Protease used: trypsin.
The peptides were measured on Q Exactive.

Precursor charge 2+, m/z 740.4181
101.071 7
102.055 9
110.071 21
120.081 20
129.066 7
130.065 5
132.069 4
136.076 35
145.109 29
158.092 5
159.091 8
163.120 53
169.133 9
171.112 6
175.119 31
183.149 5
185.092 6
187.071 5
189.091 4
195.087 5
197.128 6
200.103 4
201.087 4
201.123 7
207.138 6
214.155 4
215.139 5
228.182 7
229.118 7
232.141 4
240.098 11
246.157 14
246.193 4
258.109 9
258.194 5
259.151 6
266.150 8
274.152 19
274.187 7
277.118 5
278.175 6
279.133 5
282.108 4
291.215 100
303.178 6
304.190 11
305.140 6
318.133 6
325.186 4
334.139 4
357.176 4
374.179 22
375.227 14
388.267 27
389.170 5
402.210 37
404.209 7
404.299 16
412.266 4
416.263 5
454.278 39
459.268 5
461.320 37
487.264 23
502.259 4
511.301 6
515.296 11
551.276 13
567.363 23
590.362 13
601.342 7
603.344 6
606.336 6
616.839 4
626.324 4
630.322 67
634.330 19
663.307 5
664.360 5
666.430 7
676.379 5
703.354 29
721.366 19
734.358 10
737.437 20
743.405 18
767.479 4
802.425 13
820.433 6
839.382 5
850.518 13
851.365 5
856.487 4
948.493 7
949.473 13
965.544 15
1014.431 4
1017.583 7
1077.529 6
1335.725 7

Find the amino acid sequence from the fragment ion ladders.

In neutral form, the 2+ precursor at m/z 740.4181 has a mass of 1478.822 Da.

In the y series, reading runs from the C-terminus and begins at water plus a proton (19.018):
y1 291.215: +272.197 = K(+144.10)
y2 404.299: +113.084 = L/I
y3 461.320: +57.021 = G
y4 590.362: +129.042 = E
y5 737.437: +147.075 = F
y6 850.518: +113.081 = L/I
y7 965.544: +115.026 = D
Interval from the last y ion to the full peptide (MH+): 514.28 = a gap, not read here

We read the b series from the N-terminus, starting from a proton (1.007):
b1 274.152: +273.145 = E with the terminal +144.10
b2 402.210: +128.058 = Q
b3 515.296: +113.086 = L/I
b4 630.322: +115.026 = D
b5 743.405: +113.083 = L/I

The matched peptide reads (itraq4)-EQIDIFEGIK(itraq4) and has a calculated mass of 1478.822 Da. These steps cannot tell L from I.

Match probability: 0.99
Assigned peaks:
101.071	imm(Q)
102.055	imm(E)
120.081	imm(F)
145.109	tag ion
246.157	a1
274.152	b1
274.187	y1-17
291.215	y1
334.139	FEG internal
357.176	QID internal
402.210	b2
404.299	y2
461.320	y3
515.296	b3
590.362	y4
630.322	b4
737.437	y5
743.405	b5
850.518	y6
965.544	y7